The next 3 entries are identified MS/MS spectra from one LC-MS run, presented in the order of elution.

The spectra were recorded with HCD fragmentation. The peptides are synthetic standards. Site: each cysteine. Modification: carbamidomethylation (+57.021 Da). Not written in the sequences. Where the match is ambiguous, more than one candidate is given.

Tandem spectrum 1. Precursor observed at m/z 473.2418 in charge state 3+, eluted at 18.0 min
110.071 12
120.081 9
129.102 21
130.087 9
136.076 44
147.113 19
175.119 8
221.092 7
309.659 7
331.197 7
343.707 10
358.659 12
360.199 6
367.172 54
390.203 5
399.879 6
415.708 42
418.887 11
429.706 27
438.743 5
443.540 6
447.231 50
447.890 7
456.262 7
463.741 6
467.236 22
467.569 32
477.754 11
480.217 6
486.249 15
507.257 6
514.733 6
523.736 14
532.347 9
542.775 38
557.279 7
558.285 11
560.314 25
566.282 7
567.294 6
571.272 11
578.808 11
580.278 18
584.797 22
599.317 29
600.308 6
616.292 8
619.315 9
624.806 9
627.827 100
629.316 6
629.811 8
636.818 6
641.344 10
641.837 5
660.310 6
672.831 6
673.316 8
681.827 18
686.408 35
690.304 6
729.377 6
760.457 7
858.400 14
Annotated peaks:
| m/z | ion |
|---|---|
| 110.071 | imm(H) |
| 136.076 | imm(Y) |
| 175.119 | y1 |
| 221.092 | b2 |
| 360.199 | y3 |
| 399.879 | y10 3+ |
| 418.887 | y11 3+ |
| 429.706 | b7 2+ |
| 447.231 | y4 |
| 467.236 | precursor-H2O 3+ |
| 467.569 | precursor-NH3 3+ |
| 486.249 | b8 2+ |
| 507.257 | y8 2+ |
| 542.775 | y9 2+ |
| 560.314 | y5 |
| 599.317 | y10 2+ |
| 619.315 | y11-NH3 2+ |
| 627.827 | y11 2+ |
| 858.400 | b7 |
Candidates, best first:
  YGIARCHLSANR | 0.99

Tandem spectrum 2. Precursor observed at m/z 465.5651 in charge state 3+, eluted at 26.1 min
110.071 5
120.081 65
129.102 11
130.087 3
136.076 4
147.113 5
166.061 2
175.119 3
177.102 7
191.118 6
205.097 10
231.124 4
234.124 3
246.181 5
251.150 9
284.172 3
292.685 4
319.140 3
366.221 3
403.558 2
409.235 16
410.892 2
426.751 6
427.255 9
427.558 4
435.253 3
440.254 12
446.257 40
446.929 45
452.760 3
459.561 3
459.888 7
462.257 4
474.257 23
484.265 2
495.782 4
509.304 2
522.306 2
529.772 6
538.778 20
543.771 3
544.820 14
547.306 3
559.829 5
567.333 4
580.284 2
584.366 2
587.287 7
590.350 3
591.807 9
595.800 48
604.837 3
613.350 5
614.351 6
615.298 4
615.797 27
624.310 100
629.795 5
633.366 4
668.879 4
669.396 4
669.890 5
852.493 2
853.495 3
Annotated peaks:
| m/z | ion |
|---|---|
| 120.081 | imm(F) |
| 175.119 | y1 |
| 177.102 | a2 |
| 205.097 | b2 |
| 284.172 | y5-NH3 2+ |
| 292.685 | y5 2+ |
| 319.140 | b3 |
| 366.221 | y6 2+ |
| 459.561 | precursor-H2O 3+ |
| 459.888 | precursor-NH3 3+ |
| 474.257 | y8 2+ |
| 529.772 | y9-H2O 2+ |
| 538.778 | y9 2+ |
| 567.333 | y5-NH3 |
| 584.366 | y5 |
| 587.287 | y10-NH3 2+ |
| 595.800 | y10 2+ |
| 615.797 | y11-NH3 2+ |
| 624.310 | y11 2+ |
Candidates, best first:
  FGNEESFPGRVR | 0.99

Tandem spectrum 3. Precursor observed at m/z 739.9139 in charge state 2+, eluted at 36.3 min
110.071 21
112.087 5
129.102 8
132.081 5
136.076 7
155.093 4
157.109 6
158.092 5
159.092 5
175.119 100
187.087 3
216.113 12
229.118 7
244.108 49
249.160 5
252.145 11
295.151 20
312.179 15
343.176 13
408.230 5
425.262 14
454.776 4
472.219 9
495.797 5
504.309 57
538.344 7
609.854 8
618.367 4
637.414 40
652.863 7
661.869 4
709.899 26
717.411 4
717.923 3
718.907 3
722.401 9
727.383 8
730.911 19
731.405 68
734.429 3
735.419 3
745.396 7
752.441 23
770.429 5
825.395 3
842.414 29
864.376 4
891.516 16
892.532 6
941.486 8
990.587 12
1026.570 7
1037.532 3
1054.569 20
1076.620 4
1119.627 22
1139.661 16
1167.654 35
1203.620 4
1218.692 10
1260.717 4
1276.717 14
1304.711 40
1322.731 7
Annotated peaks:
| m/z | ion |
|---|---|
| 110.071 | imm(H) |
| 112.087 | imm(R-NH3) |
| 157.109 | y1-H2O |
| 158.092 | y1-NH3 |
| 159.092 | imm(W) |
| 175.119 | y1 |
| 216.113 | a2 |
| 229.118 | internal VE |
| 244.108 | b2 |
| 295.151 | y2-NH3 |
| 312.179 | y2 |
| 343.176 | b3 |
| 408.230 | y3-NH3 |
| 425.262 | y3 |
| 454.776 | y7 2+ |
| 472.219 | b4 |
| 495.797 | y8-NH3 2+ |
| 504.309 | y8 2+ |
| 538.344 | y4 |
| 609.854 | y10-NH3 2+ |
| 618.367 | y10 2+ |
| 637.414 | y5 |
| 652.863 | b11 2+ |
| 727.383 | b6 |
| 730.911 | precursor-H2O 2+ |
| 731.405 | precursor-NH3 2+ |
| 734.429 | y6-H2O |
| 735.419 | y6-NH3 |
| 752.441 | y6 |
| 825.395 | b7-NH3 |
| 842.414 | b7 |
| 891.516 | y7-NH3 |
| 941.486 | b8 |
| 990.587 | y8-NH3 |
| 1026.570 | a9 |
| 1037.532 | b9-NH3 |
| 1054.569 | b9 |
| 1119.627 | y9-NH3 |
| 1139.661 | a10 |
| 1167.654 | b10 |
| 1218.692 | y10-NH3 |
| 1276.717 | a11 |
| 1304.711 | b11 |
Candidates, best first:
  GWVEVRDVIIHR | 0.99